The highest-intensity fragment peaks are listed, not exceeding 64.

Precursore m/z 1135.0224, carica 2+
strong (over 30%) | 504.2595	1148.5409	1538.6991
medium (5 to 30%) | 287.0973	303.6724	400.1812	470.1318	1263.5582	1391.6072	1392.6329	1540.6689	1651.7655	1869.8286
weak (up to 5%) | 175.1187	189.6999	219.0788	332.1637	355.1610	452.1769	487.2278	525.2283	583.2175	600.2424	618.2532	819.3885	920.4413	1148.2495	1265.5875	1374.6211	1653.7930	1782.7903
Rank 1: GNDISMIFQDPMTSLDPTMR
Confidence: near certain
Modified residues: none
Calculated mass: 2268.0225 Da
Precursor mass error: +3.4 ppm
Explained intensity: 82%
Backbone bonds with an ion: 12 of 19
Organism: Streptococcus mutans
Precursor neutral mass: 2268.030 Da
Fragment matches: 175.1187 (y_1), 219.0788 (SM internal), 287.0973 (b_3), 332.1637 (ISM internal), 400.1812 (b_4), 487.2278 (y_4-NH3), 504.2595 (y_4), 600.2424 (b_6-H2O), 618.2532 (b_6), 819.3885 (y_7), 920.4413 (y_8), 1148.5409 (y_10), 1263.5582 (y_11), 1374.6211 (y_12-NH3), 1391.6072 (y_12), 1538.6991 (y_13), 1651.7655 (y_14), 1782.7903 (y_15), 1869.8286 (y_16)

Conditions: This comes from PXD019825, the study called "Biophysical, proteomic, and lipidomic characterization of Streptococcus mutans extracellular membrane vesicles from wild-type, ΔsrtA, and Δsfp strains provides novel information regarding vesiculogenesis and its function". In terms of species, the sample is from Streptococcus mutans serotype C. Streptococcus mutans wild type and deletion mutants of sortase A and the 4'-phosphopantetheinyl transferase Sfp were compared. These runs are the proteomes of cytoplasmic membrane preparations from each strain. The design tests how the gene deletions change the membrane proteome. Experimental condition: material: cytoplasmic membrane; medium: Terleckyj defined medium; genotype: wild type. Proteins were proteolysed with trypsin. For these measurements the instrument was Q Exactive HF.